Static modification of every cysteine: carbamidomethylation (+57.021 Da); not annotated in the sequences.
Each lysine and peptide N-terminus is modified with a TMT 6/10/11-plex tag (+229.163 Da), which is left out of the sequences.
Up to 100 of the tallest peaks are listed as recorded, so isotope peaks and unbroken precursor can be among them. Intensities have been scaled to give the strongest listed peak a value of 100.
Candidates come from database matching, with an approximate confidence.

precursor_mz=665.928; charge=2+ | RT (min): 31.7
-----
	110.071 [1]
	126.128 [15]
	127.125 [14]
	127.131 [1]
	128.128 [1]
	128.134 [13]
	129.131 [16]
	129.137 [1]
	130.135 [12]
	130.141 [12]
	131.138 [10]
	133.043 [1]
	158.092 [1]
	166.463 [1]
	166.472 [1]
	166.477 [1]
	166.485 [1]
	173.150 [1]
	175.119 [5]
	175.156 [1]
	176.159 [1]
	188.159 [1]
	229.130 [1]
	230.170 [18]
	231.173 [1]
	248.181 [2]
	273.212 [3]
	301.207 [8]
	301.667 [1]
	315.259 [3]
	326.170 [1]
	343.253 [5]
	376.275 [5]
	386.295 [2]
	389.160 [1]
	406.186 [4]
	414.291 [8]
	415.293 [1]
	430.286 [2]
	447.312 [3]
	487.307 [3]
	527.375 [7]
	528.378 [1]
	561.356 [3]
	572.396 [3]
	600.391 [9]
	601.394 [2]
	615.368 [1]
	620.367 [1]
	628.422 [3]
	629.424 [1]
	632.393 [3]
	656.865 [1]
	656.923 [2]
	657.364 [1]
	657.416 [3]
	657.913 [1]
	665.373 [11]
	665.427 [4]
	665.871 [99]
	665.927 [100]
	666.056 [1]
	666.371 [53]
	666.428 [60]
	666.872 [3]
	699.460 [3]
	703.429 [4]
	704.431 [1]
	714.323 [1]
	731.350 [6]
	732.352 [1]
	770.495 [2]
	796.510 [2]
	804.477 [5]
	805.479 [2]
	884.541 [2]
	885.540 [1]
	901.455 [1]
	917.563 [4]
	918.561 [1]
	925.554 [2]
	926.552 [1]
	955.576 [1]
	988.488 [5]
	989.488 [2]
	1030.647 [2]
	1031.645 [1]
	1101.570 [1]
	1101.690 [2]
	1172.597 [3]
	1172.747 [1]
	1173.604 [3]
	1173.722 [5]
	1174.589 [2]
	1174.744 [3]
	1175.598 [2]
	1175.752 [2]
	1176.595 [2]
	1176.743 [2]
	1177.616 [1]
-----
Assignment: ALLTAANAK
Probability: 0.99
Competing matches: n/a
Modified residues: only the fixed ones
Molecular formula: C54[13C]8H109N13[15N]2O16
Monoisotopic mass: 1329.8386 Da
Explained intensity: 57%
Bond coverage: 8 of 8
Neutral mass: 1329.841 Da
Order not fixed by the main ion series: none
Assigned peaks: [(376.28, "y1"), (447.31, "y2"), (561.36, "y3"), (632.39, "y4"), (703.43, "y5"), (804.48, "y6"), (917.56, "y7"), (1030.65, "y8"), (301.21, "b1"), (414.29, "b2"), (527.38, "b3"), (628.42, "b4"), (699.46, "b5"), (770.50, "b6"), (884.54, "b7"), (955.58, "b8"), (430.29, "y2-17"), (615.37, "y4-17"), (273.21, "a1"), (386.30, "a2"), (656.92, "parent-18^2"), (657.42, "parent-17^2"), (665.93, "parent^2"), (230.17, "tag ion"), (126.13, "reporter ion"), (127.13, "reporter ion"), (127.13, "reporter ion"), (128.13, "reporter ion"), (128.13, "reporter ion"), (129.13, "reporter ion"), (129.14, "reporter ion"), (130.14, "reporter ion"), (130.14, "reporter ion"), (131.14, "reporter ion"), (231.17, "tag ion M+1"), (415.29, "b2 M+1"), (528.38, "b3 M+1"), (629.42, "b4 M+1"), (657.91, "parent-17^2 M+1"), (666.43, "parent^2 M+1"), (704.43, "y5 M+1"), (805.48, "y6 M+1"), (885.54, "b7 M+1"), (918.56, "y7 M+1"), (1031.65, "y8 M+1")]
Likely interfering peptide: LSGIPVECAR/2 at m/z 665.87, with y1 175.12, y3 406.19, b3 487.31, b4 600.39, y6 731.35, b6 796.51, y8 901.46, b7 925.55, y9 988.49

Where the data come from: Biological source: Oceanidesulfovibrio marinus. The sample: run type: fraction series; strain: CS1; material: cells. enzyme=trypsin. Data were collected with HCD fragmentation on Q Exactive Plus.